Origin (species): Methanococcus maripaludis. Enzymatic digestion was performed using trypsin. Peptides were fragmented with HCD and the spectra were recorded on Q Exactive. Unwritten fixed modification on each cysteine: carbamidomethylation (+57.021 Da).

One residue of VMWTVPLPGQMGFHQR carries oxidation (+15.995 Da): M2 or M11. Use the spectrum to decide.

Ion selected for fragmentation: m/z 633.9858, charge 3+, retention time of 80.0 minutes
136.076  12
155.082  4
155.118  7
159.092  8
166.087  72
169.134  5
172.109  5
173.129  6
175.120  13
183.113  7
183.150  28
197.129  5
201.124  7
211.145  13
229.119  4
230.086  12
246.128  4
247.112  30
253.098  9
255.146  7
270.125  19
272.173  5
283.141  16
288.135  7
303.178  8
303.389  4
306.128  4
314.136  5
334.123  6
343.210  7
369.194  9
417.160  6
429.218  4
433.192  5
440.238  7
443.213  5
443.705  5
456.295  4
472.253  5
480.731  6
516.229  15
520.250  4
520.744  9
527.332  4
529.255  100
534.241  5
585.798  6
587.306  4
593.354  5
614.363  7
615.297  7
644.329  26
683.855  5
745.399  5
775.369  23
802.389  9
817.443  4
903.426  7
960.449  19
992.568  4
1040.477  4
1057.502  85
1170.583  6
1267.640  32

When tested against y9(2+) at 529.255, y9 at 1057.502 and y11 at 1267.640, the placement at M2 holds and the placement at M11 does not. It sits on M2: VM[Oxidation]WTVPLPGQMGFHQR.

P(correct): 99%
Assignments: y1 at 175.120 | y2 at 303.178 | y3 at 440.238 | y4 at 587.306 | y5 at 644.329 | y6 at 775.369 | y7 at 903.426 | y8 at 960.449 | y8(2+) at 480.731 | y9 at 1057.502 | y9(2+) at 529.255 | y10 at 1170.583 | y10(2+) at 585.798 | y11 at 1267.640 | y12(2+) at 683.855 | b2 at 247.112 | b3 at 433.192 | b4 at 534.241 | y7-17(2+) at 443.705 | y9-17 at 1040.477 | y9-17(2+) at 520.744 | b2-64 at 183.113 | b3-64 at 369.194 | b4-18 at 516.229 | b5-18 at 615.297 | int(PG) at 155.082 | int(VP-28) at 169.134 | int(TV-28) at 173.129 | int(PL-28) at 183.150 | int(VP) at 197.129 | int(TV) at 201.124 | int(PL) at 211.145 | int(WT-18) at 270.125 | int(PGQ) at 283.141 | int(WT) at 288.135 | int(M[Oxidation]W-28) at 306.128 | int(M[Oxidation]W) at 334.123 | W immonium at 159.092